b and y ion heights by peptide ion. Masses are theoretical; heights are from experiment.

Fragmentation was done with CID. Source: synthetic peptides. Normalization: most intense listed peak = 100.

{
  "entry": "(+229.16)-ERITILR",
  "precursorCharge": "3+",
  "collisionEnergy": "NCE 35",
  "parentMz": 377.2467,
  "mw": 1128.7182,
  "data": {"175.119": [43, "y1"],"201.147": [2, "y3²⁺"],"251.671": [3, "y4²⁺"],"258.161": [87, "b2²⁺"],"288.203": [44, "y2"],"308.213": [2, "y5²⁺"],"314.703": [6, "b3²⁺"],"359.213": [28, "b1"],"365.226": [13, "b4²⁺"],"386.264": [42, "y6²⁺"],"401.287": [47, "y3"],"421.768": [53, "b5²⁺"],"478.311": [100, "b6²⁺"],"502.335": [70, "y4"],"515.314": [3, "b2"],"615.419": [28, "y5"],"729.446": [1, "b4"],"842.530": [6, "b5"]}
}

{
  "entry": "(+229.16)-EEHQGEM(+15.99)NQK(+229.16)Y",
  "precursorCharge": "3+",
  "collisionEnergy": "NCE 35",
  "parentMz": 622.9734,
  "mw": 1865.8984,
  "data": {"313.161": [19, "b3²⁺"],"359.213": [22, "b1"],"377.190": [62, "b4²⁺"],"405.701": [34, "b5²⁺"],"464.742": [12, "y5²⁺"],"470.222": [100, "b6²⁺"],"488.255": [50, "b2"],"529.263": [3, "y6²⁺"],"539.339": [84, "y2"],"543.740": [72, "b7²⁺"],"557.774": [31, "y7²⁺"],"600.761": [37, "b8²⁺"],"625.314": [47, "b3"],"664.791": [47, "b9²⁺"],"667.398": [37, "y3"],"690.332": [3, "y9²⁺"],"753.373": [34, "b4"],"754.854": [16, "y10²⁺"],"781.441": [59, "y4"],"810.394": [9, "b5"],"928.476": [22, "y5"],"939.437": [19, "b6"],"1057.519": [6, "y6"],"1114.540": [19, "y7"]}
}

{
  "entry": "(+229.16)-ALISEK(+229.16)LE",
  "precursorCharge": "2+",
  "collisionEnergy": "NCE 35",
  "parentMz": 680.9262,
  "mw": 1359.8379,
  "data": {"301.207": [33, "b1"],"414.291": [52, "b2"],"474.284": [4, "y6²⁺"],"527.375": [43, "b3"],"530.826": [3, "y7²⁺"],"550.858": [100, "b6²⁺"],"607.400": [94, "b7²⁺"],"614.407": [33, "b4"],"618.402": [33, "y3"],"743.450": [22, "b5"],"747.445": [14, "y4"],"834.477": [72, "y5"],"947.561": [49, "y6"],"1060.645": [36, "y7"]}
}

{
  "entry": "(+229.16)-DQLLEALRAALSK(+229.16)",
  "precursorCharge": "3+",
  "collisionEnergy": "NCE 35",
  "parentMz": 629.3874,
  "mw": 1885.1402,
  "data": {"188.642": [2, "y1²⁺"],"324.218": [2, "y4²⁺"],"345.197": [13, "b1"],"376.276": [17, "y1"],"437.787": [2, "y6²⁺"],"463.308": [24, "y2"],"473.256": [12, "b2"],"494.329": [8, "y7²⁺"],"529.848": [100, "y8²⁺"],"576.392": [20, "y3"],"584.848": [40, "b8²⁺"],"586.340": [25, "b3"],"594.369": [10, "y9²⁺"],"620.367": [20, "b9²⁺"],"647.429": [17, "y4"],"650.911": [18, "y10²⁺"],"655.885": [3, "b10²⁺"],"699.424": [15, "b4"],"707.453": [9, "y11²⁺"],"712.427": [12, "b11²⁺"],"718.466": [24, "y5"],"755.943": [6, "b12²⁺"],"771.482": [47, "y12²⁺"],"828.466": [37, "b5"],"874.567": [2, "y6"],"899.504": [19, "b6"],"1012.588": [5, "b7"],"1187.731": [2, "y9"],"1423.847": [1, "b11"]}
}